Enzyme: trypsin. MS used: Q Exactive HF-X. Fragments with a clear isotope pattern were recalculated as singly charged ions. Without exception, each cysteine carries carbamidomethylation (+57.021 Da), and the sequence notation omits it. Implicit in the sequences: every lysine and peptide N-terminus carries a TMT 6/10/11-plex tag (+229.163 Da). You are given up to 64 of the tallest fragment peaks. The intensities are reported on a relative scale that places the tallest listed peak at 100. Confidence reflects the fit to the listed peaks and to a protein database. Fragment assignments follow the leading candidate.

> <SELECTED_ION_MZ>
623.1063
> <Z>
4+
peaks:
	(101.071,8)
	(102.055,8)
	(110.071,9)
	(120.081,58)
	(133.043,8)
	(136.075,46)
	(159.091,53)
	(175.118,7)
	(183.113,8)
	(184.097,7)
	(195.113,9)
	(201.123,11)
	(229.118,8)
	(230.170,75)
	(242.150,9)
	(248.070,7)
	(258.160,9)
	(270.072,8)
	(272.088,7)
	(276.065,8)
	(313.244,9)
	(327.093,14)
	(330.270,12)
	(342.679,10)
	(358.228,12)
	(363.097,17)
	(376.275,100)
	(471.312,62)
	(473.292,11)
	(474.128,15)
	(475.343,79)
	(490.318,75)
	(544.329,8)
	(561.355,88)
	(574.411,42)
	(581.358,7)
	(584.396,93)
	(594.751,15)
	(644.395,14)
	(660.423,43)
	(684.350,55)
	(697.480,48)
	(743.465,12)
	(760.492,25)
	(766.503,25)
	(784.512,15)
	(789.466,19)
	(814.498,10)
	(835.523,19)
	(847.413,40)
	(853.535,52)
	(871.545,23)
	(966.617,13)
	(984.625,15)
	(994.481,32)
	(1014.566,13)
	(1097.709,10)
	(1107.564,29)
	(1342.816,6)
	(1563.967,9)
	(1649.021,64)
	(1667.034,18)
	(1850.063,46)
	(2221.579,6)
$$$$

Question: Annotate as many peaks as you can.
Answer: [(376.28, "y1+ +K"), (490.32, "y2+ +N"), (561.36, "y3+ +A"), (660.42, "y4+ +V"), (789.47, "y5+ +E"), (358.23, "b2+ +GA"), (471.31, "b3+ +I"), (584.40, "b4+ +I"), (697.48, "b5+ +L"), (784.51, "b6+ +S"), (871.55, "b7+ +S"), (984.63, "b8+ +L"), (1097.71, "b9+ +L"), (473.29, "y2-NH3+"), (544.33, "y3-NH3+"), (766.50, "b6-H2O+"), (853.54, "b7-H2O+"), (966.62, "b8-H2O+"), (183.11, "internal LS-H2O"), (201.12, "internal LS"), (229.12, "internal DL"), (242.15, "internal LQ"), (248.07, "internal SC"), (276.07, "internal CD"), (363.10, "internal SCD"), (101.07, "immonium Q"), (102.06, "immonium E"), (133.04, "immonium C(cam)"), (230.17, "intact tag")]

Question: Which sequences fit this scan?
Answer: GAIILSSLLQSCDLEVANK - secure, 99%

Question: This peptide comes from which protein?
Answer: Pumilio homolog 3 (PUM3, Q15397), residues 599 to 617.